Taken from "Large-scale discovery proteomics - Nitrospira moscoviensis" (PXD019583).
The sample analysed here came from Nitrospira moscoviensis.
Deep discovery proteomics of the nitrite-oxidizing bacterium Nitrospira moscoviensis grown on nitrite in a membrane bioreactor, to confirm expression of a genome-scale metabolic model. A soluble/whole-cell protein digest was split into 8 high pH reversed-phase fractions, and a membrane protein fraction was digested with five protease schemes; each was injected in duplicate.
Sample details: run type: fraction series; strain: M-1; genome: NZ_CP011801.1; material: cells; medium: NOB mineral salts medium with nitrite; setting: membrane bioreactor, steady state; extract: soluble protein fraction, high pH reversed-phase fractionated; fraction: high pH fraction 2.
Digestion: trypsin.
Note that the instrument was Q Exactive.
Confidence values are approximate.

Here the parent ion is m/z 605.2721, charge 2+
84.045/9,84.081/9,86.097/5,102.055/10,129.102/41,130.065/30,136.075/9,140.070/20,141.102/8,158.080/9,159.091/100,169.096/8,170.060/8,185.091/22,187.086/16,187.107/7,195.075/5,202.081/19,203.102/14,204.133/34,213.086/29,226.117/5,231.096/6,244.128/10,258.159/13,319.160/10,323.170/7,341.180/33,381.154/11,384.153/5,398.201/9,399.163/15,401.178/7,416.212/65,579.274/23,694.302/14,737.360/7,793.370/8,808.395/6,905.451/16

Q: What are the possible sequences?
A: ETWVDYPDKG (high)

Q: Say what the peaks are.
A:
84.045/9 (E-H2O immonium),84.081/9 (K-NH3 immonium),86.097/5 (?),102.055/10 (a1),129.102/41 (?),130.065/30 (?),136.075/9 (Y immonium),140.070/20 (?),141.102/8 (?),158.080/9 (?),159.091/100 (W immonium),169.096/8 (?),170.060/8 (?),185.091/22 (?),187.086/16 (?),187.107/7 (y2-NH3),195.075/5 (?),202.081/19 (?),203.102/14 (a2),204.133/34 (y2),213.086/29 (b2-H2O),226.117/5 (?),231.096/6 (b2),244.128/10 (int(DK)),258.159/13 (?),319.160/10 (y3),323.170/7 (?),341.180/33 (int(PDK)),381.154/11 (?),384.153/5 (?),398.201/9 (y4-H2O),399.163/15 (b3-H2O),401.178/7 (int(WVD)),416.212/65 (y4),579.274/23 (y5),694.302/14 (y6),737.360/7 (?),793.370/8 (y7),808.395/6 (?),905.451/16 (?)

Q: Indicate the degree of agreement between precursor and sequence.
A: From the calculated m/z, 605.2748, an error of -4.4 ppm follows.

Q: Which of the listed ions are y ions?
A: y2, y3, y4, y5, y6 and y7.

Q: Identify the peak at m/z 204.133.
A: m/z 204.133, ion y2, the last 2 residues (KG), charge 1+.

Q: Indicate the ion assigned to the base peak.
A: Peak m/z 159.091 -> W immonium: the immonium ion of tryptophan.